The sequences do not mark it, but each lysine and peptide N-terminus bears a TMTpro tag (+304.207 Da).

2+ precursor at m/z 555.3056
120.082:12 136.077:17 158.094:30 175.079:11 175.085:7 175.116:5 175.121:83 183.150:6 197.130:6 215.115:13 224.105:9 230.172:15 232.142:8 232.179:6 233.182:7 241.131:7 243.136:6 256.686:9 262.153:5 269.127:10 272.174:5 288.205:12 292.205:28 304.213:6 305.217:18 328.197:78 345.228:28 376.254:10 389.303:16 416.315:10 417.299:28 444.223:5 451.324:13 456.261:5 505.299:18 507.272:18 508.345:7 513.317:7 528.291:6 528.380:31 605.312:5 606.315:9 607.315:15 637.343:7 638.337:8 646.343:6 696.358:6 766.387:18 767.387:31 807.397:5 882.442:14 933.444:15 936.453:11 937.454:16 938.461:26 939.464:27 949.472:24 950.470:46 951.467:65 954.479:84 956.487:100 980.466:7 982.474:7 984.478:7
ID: AEMEIGR
Confidence: 60%
Other candidates: AEMELGR 35%
The sequence fits with Ile and with Leu.
Precursor neutral mass: 1108.597 Da
Fragment assignments for the first candidate: [(158.094, "y1-NH3"), (175.121, "y1"), (215.115, "y2-NH3"), (232.142, "y2"), (305.217, "tag ion"), (328.197, "y3-NH3"), (345.228, "y3"), (376.254, "b1"), (456.261, "y4-H2O"), (505.299, "b2"), (605.312, "y5")]

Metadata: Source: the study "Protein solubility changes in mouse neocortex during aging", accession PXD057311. The sample material stems from Mus musculus. Conditions of this sample: run type: fraction series; material: neocortex; fraction: basic pH fraction 42. The proteins underwent trypsin digestion. The instrument in this experiment was Orbitrap Exploris 480; ions were fragmented by HCD.